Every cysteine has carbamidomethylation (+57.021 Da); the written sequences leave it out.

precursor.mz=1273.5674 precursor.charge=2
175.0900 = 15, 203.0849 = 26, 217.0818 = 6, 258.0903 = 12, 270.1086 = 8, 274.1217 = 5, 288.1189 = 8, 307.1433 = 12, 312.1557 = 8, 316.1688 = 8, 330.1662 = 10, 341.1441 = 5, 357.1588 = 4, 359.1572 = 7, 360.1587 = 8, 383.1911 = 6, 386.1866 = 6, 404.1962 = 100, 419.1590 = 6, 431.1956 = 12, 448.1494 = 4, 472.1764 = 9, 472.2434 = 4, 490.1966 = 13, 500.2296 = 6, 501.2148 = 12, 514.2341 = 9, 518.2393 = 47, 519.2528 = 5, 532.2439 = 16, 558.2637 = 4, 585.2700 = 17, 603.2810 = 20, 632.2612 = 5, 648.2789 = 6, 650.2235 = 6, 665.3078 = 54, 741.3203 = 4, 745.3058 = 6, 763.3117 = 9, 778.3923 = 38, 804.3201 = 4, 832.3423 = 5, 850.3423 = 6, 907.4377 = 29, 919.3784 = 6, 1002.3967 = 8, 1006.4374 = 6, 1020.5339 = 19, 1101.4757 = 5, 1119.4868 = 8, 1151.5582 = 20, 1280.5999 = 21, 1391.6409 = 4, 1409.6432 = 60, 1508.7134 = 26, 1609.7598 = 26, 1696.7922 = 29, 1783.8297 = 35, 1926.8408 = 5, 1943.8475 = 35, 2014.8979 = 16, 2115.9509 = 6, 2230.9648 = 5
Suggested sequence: AMIDTACSSTVEEMLEIFNPCK (firm, 99%)
Molecular formula: C106H172N26O38S4
Theoretical neutral mass: 2545.1209 Da
Error: -0.2 ppm
Intensity explained: 86%
Bond coverage: 18 of 21
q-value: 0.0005
Organism: Psylliodes chrysocephalus
Measured neutral mass: 2545.120 Da
Termini: one end was not made by the enzyme
Order not shown by the fragments: A1-M2, M14-L15, C21-K22
Peaks accounted for: 404.1962 (y3), 1409.6432 (y11), 665.3078 (y5), 518.2393 (y4), 778.3923 (y6), 1783.8297 (y15), 1943.8475 (y16), 1696.7922 (y14), 907.4377 (y7), 1508.7134 (y12), 1609.7598 (y13), 203.0849 (b2), 1280.5999 (y10), 603.2810 (b6), 1151.5582 (y9), 585.2700 (b6-H2O), 532.2439 (b5), 2014.8979 (y17), 175.0900 (a2), 501.2148 (y4-NH3), 258.0903 (internal PC), 431.1956 (b4), 307.1433 (y2), 330.1662 (internal IDT), 763.3117 (b7), 514.2341 (b5-H2O), 316.1688 (b3), 270.1086 (internal DTA-H2O), 360.1587 (internal MID), 288.1189 (internal DTA), 312.1557 (internal IDT-H2O), 1119.4868 (b11-H2O), 850.3423 (b8), 648.2789 (y5-NH3), 500.2296 (y4-H2O), 217.0818 (internal DT), 386.1866 (y3-H2O), 2115.9509 (y18), 745.3058 (b7-H2O), 1926.8408 (y16-NH3), 2230.9648 (y19), 1391.6409 (y11-H2O), 448.1494 (internal DTAC)

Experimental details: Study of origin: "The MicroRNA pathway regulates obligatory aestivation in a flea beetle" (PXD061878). Source species: Psylliodes chrysocephalus. Sample conditions: material: whole body, adult females (pool of 4). The digest was prepared with trypsin. Instrument: Q Exactive (fragmentation by HCD).